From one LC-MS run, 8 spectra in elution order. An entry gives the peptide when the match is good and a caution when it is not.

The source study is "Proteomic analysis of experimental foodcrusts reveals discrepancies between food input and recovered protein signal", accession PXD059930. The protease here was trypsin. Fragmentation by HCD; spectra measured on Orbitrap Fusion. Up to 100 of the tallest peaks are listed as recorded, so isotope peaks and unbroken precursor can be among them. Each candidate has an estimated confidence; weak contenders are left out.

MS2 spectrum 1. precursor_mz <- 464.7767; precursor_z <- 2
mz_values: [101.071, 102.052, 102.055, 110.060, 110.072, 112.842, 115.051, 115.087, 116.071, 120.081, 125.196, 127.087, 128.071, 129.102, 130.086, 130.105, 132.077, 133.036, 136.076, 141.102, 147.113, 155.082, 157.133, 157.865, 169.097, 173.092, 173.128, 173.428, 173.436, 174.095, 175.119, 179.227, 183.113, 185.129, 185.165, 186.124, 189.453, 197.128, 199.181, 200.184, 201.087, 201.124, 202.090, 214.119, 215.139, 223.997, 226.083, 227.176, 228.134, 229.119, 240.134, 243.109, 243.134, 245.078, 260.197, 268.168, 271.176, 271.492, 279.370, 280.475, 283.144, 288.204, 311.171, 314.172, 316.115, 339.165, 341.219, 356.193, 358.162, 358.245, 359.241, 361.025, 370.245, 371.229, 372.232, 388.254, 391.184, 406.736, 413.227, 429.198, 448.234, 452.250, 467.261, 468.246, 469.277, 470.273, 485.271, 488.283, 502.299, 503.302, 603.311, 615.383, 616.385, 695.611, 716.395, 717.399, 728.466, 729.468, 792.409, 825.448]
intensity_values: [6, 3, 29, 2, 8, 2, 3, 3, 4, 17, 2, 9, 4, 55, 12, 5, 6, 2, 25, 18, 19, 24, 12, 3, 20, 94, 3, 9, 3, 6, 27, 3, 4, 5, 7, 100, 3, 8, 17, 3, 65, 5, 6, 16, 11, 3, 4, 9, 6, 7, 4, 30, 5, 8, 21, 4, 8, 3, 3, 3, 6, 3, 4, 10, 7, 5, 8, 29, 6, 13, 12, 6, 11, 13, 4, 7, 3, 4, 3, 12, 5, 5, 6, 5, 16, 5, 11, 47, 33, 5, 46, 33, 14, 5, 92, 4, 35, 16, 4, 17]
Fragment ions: 147.113 y1 | 260.197 y2 | 388.254 y3 | 502.299 y4 | 615.383 y5 | 728.466 y6 | 201.087 b2 | 314.172 b3 | 129.102 y1-H2O | 130.086 y1-NH3 | 370.245 y3-H2O | 371.229 y3-NH3 | 485.271 y4-NH3 | 173.092 a2 | 341.219 int LLN | 356.193 int LNQ | 469.277 int LLNQ | 101.071 Imm-Q | 102.055 Imm-E | 130.105 y1-H2O isotope | 202.090 b2 isotope | 372.232 y3-NH3 isotope | 503.302 y4 isotope | 616.385 y5 isotope | 729.468 y6 isotope
Match: AELLNQLK
How sure: 95%
Other possibilities: none close
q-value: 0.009; Source protein: 60S ribosomal protein L35 (BVRB_002490, A0A0J8B4E8); Residues the ladder does not order: A1-E2

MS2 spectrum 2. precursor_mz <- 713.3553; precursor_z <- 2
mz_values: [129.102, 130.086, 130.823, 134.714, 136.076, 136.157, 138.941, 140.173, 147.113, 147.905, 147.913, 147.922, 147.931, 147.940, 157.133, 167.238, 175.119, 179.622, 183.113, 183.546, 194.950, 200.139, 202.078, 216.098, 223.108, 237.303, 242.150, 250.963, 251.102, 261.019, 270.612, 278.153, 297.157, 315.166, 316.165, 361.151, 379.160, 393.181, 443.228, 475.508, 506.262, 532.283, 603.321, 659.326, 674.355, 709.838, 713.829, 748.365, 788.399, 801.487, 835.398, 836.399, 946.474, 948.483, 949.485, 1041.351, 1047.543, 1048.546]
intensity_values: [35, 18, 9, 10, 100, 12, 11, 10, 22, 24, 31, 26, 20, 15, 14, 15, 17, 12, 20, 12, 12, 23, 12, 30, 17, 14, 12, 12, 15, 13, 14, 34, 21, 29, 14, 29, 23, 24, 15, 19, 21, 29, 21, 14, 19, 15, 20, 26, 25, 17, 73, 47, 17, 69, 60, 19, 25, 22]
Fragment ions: 147.113 y1 | 278.153 y2 | 393.181 y3 | 506.262 y4 | 748.365 y6 | 835.398 y7 | 948.483 y8 | 1047.543 y9 | 251.102 b2 | 379.160 b3 | 129.102 y1-H2O | 130.086 y1-NH3 | 361.151 b3-H2O | 223.108 a2 | 216.098 int SQ | 242.150 int QL | 297.157 int SQV-H2O | 315.166 int SQV | 136.076 Imm-Y | 836.399 y7 isotope | 949.485 y8 isotope | 1048.546 y9 isotope
Match: YSQVLSNQLDMK
How sure: 99%
Other possibilities: none close
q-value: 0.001; Source protein: 40S ribosomal protein S18 (BVRB_005520, A0A0J8B411); Residues the ladder does not order: Y1-S2, N7-Q8

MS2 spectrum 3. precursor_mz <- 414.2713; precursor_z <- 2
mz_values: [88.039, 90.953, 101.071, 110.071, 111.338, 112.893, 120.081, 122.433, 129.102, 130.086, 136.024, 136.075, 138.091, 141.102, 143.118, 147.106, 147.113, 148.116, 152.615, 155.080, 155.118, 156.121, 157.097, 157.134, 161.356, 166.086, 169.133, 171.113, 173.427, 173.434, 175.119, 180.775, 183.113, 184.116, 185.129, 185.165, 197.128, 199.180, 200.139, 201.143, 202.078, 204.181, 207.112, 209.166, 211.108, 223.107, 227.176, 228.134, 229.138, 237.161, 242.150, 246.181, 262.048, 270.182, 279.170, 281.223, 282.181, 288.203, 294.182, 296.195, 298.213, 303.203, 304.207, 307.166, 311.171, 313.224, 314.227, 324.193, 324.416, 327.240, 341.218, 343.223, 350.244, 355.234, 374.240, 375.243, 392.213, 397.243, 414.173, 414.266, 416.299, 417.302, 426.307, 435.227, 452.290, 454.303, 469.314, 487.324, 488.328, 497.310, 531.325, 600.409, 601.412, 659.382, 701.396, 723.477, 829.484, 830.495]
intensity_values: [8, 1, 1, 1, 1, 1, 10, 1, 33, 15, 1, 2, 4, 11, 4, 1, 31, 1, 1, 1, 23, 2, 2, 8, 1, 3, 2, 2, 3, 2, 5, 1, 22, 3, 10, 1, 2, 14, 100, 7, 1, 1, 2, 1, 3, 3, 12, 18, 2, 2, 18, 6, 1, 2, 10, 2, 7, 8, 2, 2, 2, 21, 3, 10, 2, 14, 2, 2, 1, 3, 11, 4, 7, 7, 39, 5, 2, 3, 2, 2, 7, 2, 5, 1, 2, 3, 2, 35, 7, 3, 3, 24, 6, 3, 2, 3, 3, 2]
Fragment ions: 147.113 y1 | 246.181 y2 | 303.203 y3 | 374.240 y4 | 487.324 y5 | 600.409 y6 | 228.134 b2 | 341.218 b3 | 454.303 b4 | 129.102 y1-H2O | 130.086 y1-NH3 | 211.108 b2-NH3 | 324.193 b3-NH3 | 200.139 a2 | 313.224 a3 | 426.307 a4 | 157.097 int GV | 157.134 int LA-CO | 185.129 int LA | 199.180 int LI-CO | 227.176 int LI | 242.150 int LAG | 298.213 int ILA | 355.234 int ILAG | 148.116 y1 isotope | 201.143 a2 isotope | 229.138 b2 isotope | 304.207 y3 isotope | 314.227 a3 isotope | 375.243 y4 isotope | 488.328 y5 isotope | 601.412 y6 isotope
Match: NLILAGVK
How sure: 45%
Other possibilities: NIILAGVK - 45%
Mass alone cannot separate the I and L versions.

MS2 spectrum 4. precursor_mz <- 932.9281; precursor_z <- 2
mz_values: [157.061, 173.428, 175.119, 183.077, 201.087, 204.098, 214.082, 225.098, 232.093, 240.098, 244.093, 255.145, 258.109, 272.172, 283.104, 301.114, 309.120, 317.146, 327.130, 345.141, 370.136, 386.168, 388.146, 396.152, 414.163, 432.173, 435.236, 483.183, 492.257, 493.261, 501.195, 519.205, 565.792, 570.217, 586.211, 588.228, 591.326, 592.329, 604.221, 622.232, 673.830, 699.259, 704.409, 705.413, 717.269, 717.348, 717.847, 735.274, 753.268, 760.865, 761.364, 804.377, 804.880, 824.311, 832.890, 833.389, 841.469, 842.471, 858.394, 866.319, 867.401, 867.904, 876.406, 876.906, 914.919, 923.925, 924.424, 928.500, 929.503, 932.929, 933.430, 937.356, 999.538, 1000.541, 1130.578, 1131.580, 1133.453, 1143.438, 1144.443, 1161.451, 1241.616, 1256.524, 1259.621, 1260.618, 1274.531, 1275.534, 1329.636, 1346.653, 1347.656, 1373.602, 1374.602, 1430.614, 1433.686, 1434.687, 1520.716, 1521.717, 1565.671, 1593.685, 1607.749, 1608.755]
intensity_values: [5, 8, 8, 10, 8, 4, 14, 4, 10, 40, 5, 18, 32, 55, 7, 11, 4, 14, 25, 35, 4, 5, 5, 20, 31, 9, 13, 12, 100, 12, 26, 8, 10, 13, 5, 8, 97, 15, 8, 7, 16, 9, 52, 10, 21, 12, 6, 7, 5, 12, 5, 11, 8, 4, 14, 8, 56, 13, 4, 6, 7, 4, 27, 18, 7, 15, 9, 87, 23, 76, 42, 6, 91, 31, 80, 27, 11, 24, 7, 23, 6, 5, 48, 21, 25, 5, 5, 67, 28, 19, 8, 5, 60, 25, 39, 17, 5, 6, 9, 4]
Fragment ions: 175.119 y1 | 272.172 y2 | 435.236 y3 | 492.257 y4 | 591.326 y5 | 704.409 y6 | 841.469 y7 | 928.500 y8 | 999.538 y9 | 1130.578 y10 | 565.792 y10++ | 1259.621 y11 | 1346.653 y12 | 673.830 y12++ | 1433.686 y13 | 717.348 y13++ | 1520.716 y14 | 760.865 y14++ | 1607.749 y15 | 804.377 y15++ | 832.890 y16++ | 876.406 y17++ | 201.087 b2 | 258.109 b3 | 345.141 b4 | 432.173 b5 | 519.205 b6 | 735.274 b8 | 866.319 b9 | 937.356 b10 | 1161.451 b12 | 1274.531 b13 | 1373.602 b14 | 1430.614 b15 | 1593.685 b16 | 255.145 y2-NH3 | 1241.616 y11-H2O | 1329.636 y12-NH3 | 867.401 y17-H2O++ | 183.077 b2-H2O | 240.098 b3-H2O | 327.130 b4-H2O | 414.163 b5-H2O | 501.195 b6-H2O | 588.228 b7-H2O | 717.269 b8-H2O | 1143.438 b12-H2O | 1256.524 b13-H2O | 317.146 a4 | 1133.453 a12 | 923.925 precursor-H2O++ | 932.929 precursor++ | 214.082 int SGS-H2O | 225.098 int SH | 232.093 int SGS | 493.261 y4 isotope | 592.329 y5 isotope | 705.413 y6 isotope | 717.847 y13++ isotope | 761.364 y14++ isotope | 804.880 y15++ isotope | 833.389 y16++ isotope | 842.471 y7 isotope | 867.904 y17-H2O++ isotope | 876.906 y17++ isotope | 924.424 precursor-H2O++ isotope | 929.503 y8 isotope | 933.430 precursor++ isotope | 1000.541 y9 isotope | 1131.580 y10 isotope | 1144.443 b12-H2O isotope | 1260.618 y11 isotope | 1275.534 b13 isotope | 1347.656 y12 isotope | 1374.602 b14 isotope | 1434.687 y13 isotope | 1521.717 y14 isotope | 1608.755 y15 isotope
Match: (ac)-ASGSSSSEMASHIVGYPR
How sure: 99%
Other possibilities: none close
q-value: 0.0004; Source protein: 5-methyltetrahydropteroyltriglutamate--homocysteine methyltransferase (BvMS1, Q4H1G2); Residues the ladder does not order: none

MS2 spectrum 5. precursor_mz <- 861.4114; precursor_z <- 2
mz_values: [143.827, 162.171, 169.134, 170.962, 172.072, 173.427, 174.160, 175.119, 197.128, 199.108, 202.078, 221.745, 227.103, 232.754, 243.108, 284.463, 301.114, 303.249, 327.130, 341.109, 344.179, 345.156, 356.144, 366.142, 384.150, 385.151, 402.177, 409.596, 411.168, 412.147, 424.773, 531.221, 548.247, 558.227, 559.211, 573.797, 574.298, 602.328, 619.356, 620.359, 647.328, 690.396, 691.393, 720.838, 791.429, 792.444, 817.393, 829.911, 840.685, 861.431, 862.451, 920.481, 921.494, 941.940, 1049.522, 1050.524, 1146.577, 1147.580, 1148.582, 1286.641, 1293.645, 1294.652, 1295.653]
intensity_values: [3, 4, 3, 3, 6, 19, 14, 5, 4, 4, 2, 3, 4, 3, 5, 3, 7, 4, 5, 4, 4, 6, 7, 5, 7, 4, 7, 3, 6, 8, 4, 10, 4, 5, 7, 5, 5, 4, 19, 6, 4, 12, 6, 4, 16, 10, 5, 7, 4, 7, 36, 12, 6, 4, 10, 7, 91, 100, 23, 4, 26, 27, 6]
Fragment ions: no ion series assigned
Match: unknown

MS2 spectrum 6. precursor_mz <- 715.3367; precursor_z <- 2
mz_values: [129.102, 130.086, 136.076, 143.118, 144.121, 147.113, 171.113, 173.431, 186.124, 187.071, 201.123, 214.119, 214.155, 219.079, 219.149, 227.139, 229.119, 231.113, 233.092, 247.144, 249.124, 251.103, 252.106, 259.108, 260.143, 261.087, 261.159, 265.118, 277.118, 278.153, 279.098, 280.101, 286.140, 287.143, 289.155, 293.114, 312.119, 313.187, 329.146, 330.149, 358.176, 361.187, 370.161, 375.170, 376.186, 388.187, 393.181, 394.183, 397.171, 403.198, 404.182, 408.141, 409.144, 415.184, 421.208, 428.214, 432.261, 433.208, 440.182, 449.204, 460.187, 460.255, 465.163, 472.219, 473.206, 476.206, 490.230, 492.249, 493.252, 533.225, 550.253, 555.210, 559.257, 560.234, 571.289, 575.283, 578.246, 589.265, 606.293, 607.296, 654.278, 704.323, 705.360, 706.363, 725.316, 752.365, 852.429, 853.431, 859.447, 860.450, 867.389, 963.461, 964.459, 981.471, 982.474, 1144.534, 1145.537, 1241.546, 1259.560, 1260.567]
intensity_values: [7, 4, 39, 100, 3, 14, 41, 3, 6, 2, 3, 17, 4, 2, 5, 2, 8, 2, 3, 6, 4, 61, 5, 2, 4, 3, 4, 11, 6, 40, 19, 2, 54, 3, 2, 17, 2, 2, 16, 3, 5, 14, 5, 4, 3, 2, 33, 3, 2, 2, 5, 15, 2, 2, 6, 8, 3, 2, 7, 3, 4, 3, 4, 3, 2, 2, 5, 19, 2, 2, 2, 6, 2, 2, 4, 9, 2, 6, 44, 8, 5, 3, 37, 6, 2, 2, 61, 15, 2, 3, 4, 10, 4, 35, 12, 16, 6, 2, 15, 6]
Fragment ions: 147.113 y1 | 278.153 y2 | 393.181 y3 | 492.249 y4 | 606.293 y5 | 705.360 y6 | 852.429 y7 | 981.471 y8 | 1144.534 y9 | 1259.560 y10 | 171.113 b2 | 286.140 b3 | 449.204 b4 | 578.246 b5 | 725.316 b6 | 129.102 y1-H2O | 130.086 y1-NH3 | 260.143 y2-H2O | 375.170 y3-H2O | 589.265 y5-NH3 | 963.461 y8-H2O | 1241.546 y10-H2O | 560.234 b5-H2O | 143.118 a2 | 421.208 a4 | 550.253 a5 | 186.124 int VN-CO | 201.123 int LD-CO | 214.119 int VN | 219.149 int FV-CO | 229.119 int LD | 247.144 int FV | 249.124 int EF-CO | 251.103 int DY-CO | 259.108 int EF-H2O | 265.118 int YE-CO | 277.118 int EF | 279.098 int DY | 293.114 int YE | 313.187 int VNV | 329.146 int NVD | 358.176 int EFV-H2O | 361.187 int FVN | 376.186 int EFV | 408.141 int DYE | 428.214 int VNVD | 440.182 int YEF | 460.187 int NVDM | 460.255 int FVNV | 490.230 int EFVN | 555.210 int DYEF | 136.076 Imm-Y | 144.121 a2 isotope | 252.106 int DY-CO isotope | 280.101 int DY isotope | 287.143 b3 isotope | 330.149 int NVD isotope | 394.183 y3 isotope | 409.144 int DYE isotope | 493.252 y4 isotope | 607.296 y5 isotope | 706.363 y6 isotope | 853.431 y7 isotope | 964.459 y8-H2O isotope | 982.474 y8 isotope | 1145.537 y9 isotope | 1260.567 y10 isotope
Match: GLDYEFVNVDMK
How sure: 99%
Other possibilities: none close
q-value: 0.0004; Source protein: glutathione transferase (BVRB_8g201810, A0A0J8E0F9); Residues the ladder does not order: G1-L2

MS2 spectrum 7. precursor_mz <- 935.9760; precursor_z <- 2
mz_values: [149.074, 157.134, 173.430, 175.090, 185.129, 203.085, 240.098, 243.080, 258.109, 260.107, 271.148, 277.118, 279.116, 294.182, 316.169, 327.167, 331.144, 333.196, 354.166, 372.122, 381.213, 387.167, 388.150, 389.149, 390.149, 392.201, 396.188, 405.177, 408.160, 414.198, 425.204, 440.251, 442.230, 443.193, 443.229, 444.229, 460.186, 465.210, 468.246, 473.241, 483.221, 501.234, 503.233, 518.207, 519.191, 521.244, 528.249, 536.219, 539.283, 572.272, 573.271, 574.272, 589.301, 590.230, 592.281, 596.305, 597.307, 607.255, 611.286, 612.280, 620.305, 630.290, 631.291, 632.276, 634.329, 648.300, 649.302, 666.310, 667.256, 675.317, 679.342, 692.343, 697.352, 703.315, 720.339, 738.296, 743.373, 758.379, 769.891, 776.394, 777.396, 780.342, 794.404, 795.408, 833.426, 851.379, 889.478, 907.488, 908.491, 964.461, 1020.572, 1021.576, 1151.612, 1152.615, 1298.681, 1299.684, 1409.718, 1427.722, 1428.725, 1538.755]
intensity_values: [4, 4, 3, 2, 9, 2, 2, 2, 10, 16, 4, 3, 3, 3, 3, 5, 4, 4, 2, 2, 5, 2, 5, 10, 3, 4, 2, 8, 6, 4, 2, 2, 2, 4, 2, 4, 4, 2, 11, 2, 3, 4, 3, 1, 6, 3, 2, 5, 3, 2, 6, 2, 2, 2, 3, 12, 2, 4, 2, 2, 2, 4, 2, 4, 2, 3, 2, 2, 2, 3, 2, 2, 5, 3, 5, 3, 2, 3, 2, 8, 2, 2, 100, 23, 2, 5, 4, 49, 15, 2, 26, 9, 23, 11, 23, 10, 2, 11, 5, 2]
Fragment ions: 294.182 y2 | 907.488 y9 | 1020.572 y10 | 1151.612 y11 | 1298.681 y12 | 1427.722 y13 | 185.129 b2 | 316.169 b3 | 444.229 b4 | 573.271 b5 | 720.339 b6 | 851.379 b7 | 964.461 b8 | 889.478 y9-H2O | 1409.718 y13-H2O | 1538.755 y14-NH3 | 703.315 b6-NH3 | 157.134 a2 | 692.343 a6 | 331.144 int AMQ | 387.167 int QEF-H2O | 389.149 int MQE | 390.149 int EFM-H2O | 392.201 int FML | 405.177 int QEF | 408.160 int EFM | 443.229 int MLTP | 460.186 int AMQE | 521.244 int EFML | 536.219 int MQEF | 574.272 b5 isotope | 908.491 y9 isotope | 1021.576 y10 isotope | 1152.615 y11 isotope | 1299.684 y12 isotope | 1428.725 y13 isotope
Match: LAMQEFMLTPVGASTFK
How sure: 70%
Other possibilities: LAMQEFMTLPVGASTFK - 5%
These differ by one swap of neighbours.

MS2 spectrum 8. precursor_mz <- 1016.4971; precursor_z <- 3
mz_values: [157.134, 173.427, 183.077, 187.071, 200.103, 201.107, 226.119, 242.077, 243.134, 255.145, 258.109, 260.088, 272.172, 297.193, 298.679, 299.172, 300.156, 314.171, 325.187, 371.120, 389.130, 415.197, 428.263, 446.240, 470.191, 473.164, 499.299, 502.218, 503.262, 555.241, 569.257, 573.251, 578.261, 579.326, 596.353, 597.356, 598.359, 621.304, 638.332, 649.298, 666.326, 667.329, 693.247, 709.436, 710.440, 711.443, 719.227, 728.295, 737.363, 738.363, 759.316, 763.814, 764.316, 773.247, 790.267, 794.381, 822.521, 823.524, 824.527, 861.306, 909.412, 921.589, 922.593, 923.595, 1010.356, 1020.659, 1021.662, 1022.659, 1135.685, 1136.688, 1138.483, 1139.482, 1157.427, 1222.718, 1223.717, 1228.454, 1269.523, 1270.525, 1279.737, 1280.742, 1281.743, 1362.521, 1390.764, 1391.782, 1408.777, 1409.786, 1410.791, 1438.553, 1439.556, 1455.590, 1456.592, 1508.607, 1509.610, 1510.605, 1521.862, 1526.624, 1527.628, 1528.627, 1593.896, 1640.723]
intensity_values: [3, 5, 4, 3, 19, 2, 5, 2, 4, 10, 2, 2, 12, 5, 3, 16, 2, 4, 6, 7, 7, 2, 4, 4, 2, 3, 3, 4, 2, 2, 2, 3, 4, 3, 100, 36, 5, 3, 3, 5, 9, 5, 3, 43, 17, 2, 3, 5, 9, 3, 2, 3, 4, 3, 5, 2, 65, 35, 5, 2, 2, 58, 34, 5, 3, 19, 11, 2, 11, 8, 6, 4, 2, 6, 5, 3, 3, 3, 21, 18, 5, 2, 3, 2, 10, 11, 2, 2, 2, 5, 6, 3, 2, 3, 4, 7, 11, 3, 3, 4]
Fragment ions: no ion series assigned
Match: unassigned